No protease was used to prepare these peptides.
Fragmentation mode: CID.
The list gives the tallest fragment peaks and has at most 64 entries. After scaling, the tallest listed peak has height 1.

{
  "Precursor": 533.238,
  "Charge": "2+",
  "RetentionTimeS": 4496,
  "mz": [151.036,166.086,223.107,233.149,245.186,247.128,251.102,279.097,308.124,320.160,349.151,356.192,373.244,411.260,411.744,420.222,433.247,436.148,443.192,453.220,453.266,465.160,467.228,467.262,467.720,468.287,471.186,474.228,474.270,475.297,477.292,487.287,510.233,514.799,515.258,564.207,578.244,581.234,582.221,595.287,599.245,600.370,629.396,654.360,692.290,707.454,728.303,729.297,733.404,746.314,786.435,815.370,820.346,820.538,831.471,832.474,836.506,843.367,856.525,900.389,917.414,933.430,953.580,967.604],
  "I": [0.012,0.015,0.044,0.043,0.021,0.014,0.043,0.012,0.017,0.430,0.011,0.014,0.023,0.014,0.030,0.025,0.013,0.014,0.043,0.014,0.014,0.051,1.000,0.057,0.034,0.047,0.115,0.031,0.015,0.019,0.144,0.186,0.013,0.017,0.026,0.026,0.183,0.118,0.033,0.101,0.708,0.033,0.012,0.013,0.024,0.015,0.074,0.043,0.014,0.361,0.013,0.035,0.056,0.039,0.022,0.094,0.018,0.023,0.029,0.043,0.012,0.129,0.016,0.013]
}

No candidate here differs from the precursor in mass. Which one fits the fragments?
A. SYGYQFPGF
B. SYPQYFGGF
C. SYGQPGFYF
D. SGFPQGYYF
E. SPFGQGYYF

A fits best. b and y ions matched to peaks: 13 for A, 6 for B, 5 for C, 2 for D and 2 for E.

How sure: 99%
Marked peaks:
166.086 → y1
223.107 → y2
251.102 → b2
308.124 → b3
320.160 → y3
349.151 → int. GYQ
443.192 → a4
467.228 → y4
471.186 → b4
581.234 → b5-H2O
582.221 → b5-NH3
595.287 → y5
599.245 → b5
728.303 → b6-H2O
746.314 → b6
815.370 → y7
843.367 → b7
900.389 → b8
Apparently also in the isolation window: DYGEINQLL (2+, m/z 532.77): y2 245.186, b2 279.097, y3 373.244, b4 465.160, y4 487.287, b5 578.244, y5 600.370, b6 692.290, y7 786.435, b7 820.346, b8 933.430